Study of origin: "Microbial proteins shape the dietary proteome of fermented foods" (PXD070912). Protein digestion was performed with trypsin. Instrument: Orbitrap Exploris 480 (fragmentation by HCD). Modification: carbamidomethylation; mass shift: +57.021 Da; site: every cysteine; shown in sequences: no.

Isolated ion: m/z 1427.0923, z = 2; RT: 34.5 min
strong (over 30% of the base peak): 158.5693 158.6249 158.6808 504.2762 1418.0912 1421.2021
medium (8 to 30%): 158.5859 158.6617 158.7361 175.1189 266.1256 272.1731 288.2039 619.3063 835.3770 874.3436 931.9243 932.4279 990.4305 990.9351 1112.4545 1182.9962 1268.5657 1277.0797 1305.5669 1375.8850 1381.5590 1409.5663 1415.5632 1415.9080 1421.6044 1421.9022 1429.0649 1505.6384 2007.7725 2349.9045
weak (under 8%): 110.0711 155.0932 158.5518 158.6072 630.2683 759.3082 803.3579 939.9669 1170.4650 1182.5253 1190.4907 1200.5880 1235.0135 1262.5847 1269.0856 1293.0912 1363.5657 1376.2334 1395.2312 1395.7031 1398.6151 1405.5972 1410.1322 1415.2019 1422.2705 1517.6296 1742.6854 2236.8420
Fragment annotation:
175.1189: y1 +R
288.2039: y2 +L
504.2762: y4 +SE
619.3063: y5 +D
835.3770: y7 +SE
990.4305: y16 2+
1112.4545: y18 2+ +ED
630.2683: b5
759.3082: b6 +E
874.3436: b7 +D
2349.9045: b19
1742.6854: b14-H2O
1418.0912: precursor-H2O 2+
990.9351: y16 2+ isotope
Ranked matches:
1. KQEEDEDEEQQRESEESEDSELR (prob. 0.90)
Theoretical neutral mass: 2852.1704 Da | Precursor mass error: -0.1 ppm | Bonds covered: 8 of 22 | Precursor neutral mass: 2852.170 Da | Order taken from the database: K1-D5, E8-E16, S17-E18, S20-E21